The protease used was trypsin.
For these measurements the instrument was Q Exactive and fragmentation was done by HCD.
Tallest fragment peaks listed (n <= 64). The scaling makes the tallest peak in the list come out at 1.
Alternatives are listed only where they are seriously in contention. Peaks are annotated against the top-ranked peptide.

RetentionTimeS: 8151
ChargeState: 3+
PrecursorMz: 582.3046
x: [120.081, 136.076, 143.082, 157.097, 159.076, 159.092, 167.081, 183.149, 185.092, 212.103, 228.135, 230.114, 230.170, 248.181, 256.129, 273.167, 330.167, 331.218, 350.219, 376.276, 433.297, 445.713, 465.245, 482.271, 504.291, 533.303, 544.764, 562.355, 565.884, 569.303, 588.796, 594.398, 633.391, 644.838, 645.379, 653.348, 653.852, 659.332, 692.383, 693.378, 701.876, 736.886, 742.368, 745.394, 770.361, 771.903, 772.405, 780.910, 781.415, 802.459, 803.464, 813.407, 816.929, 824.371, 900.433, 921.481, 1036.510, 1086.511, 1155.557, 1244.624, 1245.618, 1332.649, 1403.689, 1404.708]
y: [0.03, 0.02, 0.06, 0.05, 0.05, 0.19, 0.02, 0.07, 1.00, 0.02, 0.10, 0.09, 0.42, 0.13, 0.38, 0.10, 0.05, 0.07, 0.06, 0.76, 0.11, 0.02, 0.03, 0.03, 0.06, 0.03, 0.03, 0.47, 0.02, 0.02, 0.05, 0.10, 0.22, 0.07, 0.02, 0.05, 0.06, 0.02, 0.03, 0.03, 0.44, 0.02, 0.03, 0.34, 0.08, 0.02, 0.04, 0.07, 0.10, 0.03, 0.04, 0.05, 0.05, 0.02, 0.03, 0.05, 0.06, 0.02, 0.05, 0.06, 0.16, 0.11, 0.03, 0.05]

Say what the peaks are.
376.28: y1 +K[+229.1629], 562.36: y2 +W, 633.39: y3 +A, 921.48: y5 +C[+57.0215]Q, 1036.51: y6 +D, 653.35: y8^2+ +LR, 701.88: y9^2+ +P, 745.39: y10^2+ +S, 780.91: y11^2+ +A, 185.09: b2 +[+42.0106]-AA, 256.13: b3 +A, 273.17: y2-NH3^2+, 644.84: y8-NH3^2+, 736.89: y10-NH3^2+, 771.90: y11-H2O^2+, 772.41: y11-NH3^2+, 167.08: b2-H2O, 157.10: a2, 228.14: a3, 143.08: internal AA, 159.08: internal AS, 212.10: internal AAS-H2O, 230.11: internal AAS, 482.27: internal PLRD, 770.36: internal PLRDC[+57.0215]Q, 159.09: imm. W, 230.17: tag ion, 653.85: y8^2+ 13C, 781.42: y11^2+ 13C

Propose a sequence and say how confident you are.
[+42.0106]-AAASPLRDC[+57.0215]QAWK[+229.1629]
Certainty: firm, 99%

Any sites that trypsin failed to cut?
1, namely after R7.

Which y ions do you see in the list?
y1, y2, y3, y5, y6, y8, y9, y10 and y11.